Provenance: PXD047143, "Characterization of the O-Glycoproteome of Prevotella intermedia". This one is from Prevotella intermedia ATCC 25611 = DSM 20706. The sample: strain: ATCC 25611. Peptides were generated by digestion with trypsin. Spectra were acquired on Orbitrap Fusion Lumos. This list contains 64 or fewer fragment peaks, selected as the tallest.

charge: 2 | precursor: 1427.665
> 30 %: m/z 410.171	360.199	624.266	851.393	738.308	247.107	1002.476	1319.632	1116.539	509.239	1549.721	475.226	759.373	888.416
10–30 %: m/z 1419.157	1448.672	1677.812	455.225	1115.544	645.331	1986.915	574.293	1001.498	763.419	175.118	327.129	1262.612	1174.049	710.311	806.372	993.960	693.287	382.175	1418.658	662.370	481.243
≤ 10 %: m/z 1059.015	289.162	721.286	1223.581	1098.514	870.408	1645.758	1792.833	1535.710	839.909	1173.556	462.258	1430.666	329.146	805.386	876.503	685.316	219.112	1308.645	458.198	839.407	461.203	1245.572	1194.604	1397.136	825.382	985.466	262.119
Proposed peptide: FNTTNVTNMNGM[Oxidation]FASC[Carbamidomethyl]TALTSLDLSK, probability 30%; alternatively FNTTNVTNM[Oxidation]NGMFASC[Carbamidomethyl]TALTSLDLSK, probability 30%
Assigned peaks (top candidate): 262.12: b2 | 462.26: y4 | 662.37: y6 | 763.42: y7 | 876.50: y8 | 1418.66: precursor-H2O(2+) | 1419.16: precursor-H2O(2+) isotope